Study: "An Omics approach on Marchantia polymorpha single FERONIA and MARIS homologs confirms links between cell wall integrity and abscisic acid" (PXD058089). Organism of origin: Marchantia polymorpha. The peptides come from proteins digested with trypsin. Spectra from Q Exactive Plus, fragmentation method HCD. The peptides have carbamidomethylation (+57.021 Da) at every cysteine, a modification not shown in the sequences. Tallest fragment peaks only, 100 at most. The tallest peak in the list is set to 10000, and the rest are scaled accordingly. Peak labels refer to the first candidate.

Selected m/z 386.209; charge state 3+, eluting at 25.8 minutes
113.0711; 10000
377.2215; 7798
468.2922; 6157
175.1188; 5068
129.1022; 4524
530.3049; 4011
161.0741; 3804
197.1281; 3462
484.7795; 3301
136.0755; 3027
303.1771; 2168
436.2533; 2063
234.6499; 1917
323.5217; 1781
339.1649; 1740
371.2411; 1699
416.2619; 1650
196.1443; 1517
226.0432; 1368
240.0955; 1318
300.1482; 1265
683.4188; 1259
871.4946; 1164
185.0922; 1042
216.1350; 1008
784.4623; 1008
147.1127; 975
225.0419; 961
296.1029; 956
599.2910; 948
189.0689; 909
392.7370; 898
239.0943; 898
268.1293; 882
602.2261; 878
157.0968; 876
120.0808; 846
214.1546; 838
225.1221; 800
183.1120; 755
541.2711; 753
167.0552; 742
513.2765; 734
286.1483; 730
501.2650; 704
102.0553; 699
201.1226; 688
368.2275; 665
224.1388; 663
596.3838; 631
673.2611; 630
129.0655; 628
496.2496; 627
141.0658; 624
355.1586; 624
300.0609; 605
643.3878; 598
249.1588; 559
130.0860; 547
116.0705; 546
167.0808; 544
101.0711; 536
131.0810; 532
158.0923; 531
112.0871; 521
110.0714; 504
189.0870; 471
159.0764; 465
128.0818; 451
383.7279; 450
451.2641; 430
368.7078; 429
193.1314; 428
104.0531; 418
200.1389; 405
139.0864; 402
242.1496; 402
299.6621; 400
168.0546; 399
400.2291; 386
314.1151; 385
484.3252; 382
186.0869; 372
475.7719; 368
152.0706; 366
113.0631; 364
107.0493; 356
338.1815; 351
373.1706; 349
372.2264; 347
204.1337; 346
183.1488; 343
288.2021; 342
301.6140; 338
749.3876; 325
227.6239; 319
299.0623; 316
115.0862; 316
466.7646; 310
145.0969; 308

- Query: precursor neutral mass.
  1155.605 Da, which is the difference m/z − 1.00728 multiplied by 3.

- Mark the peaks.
  175.1188 y1
371.2411 y3
468.2922 y4
234.6499 y4(2+)
596.3838 y5
683.4188 y6
784.4623 y7
392.7370 y7(2+)
871.4946 y8
436.2533 y8(2+)
484.7795 y9(2+)
323.5217 y9(3+)
189.0689 b2
158.0923 y1-NH3
451.2641 y4-NH3
383.7279 y7-H2O(2+)
475.7719 y9-H2O(2+)
161.0741 a2
373.1706 int(PSTS)
501.2650 int(PSTSK)
104.0531 Imm-M
112.0871 Imm-R-NH3

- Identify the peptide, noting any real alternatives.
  {"GMPSTSKPPVR": 0.99}